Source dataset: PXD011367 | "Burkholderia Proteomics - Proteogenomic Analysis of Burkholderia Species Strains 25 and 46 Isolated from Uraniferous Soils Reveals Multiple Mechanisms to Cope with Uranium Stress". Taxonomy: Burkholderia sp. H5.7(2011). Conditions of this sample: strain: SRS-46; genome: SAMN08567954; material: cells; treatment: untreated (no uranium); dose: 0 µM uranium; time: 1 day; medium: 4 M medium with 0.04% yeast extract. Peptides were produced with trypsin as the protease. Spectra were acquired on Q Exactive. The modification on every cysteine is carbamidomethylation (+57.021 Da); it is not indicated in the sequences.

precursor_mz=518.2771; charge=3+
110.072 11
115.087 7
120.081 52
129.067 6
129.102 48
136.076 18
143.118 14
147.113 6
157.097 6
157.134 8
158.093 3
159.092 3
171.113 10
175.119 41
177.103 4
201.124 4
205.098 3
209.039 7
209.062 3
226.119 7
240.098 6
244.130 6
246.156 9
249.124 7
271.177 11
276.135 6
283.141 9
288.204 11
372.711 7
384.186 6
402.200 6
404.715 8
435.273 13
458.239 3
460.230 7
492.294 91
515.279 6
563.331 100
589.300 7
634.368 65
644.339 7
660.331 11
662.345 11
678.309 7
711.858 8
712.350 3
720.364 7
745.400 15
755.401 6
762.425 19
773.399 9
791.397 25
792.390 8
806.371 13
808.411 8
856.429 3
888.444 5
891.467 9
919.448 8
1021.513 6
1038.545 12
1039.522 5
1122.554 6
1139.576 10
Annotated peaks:
  175.119 y(1)
  288.204 y(2)
  435.273 y(3)
  492.294 y(4)
  563.331 y(5)
  634.368 y(6)
  762.425 y(7)
  891.467 y(8)
  1038.545 y(9)
  1139.576 y(10)
  720.364 y(13) 2+
  171.113 b(2)
  515.279 b(5)
  662.345 b(6)
  791.397 b(7)
  919.448 b(8)
  460.230 b(8) 2+
  158.093 y(1)-NH3
  271.177 y(2)-NH3
  745.400 y(7)-NH3
  1021.513 y(9)-NH3
  1122.554 y(10)-NH3
  711.858 y(13)-NH3 2+
  644.339 b(6)-H2O
  143.118 a(2)
  129.067 internal AG
  177.103 internal GF-CO
  205.098 internal GF
  244.130 internal DK
  249.124 internal TF
  276.135 internal AGF
  402.200 internal GDKT
  120.081 F immonium
Rank 1: LGDKTFEQAAGFLR 99%
Modified residues: none | Molecular formula: C70H109N19O21 | Monoisotopic mass: 1551.8045 Da | Precursor error: +3.2 ppm | Share of listed intensity explained: 70% | Cleavages seen: 12 of 13 | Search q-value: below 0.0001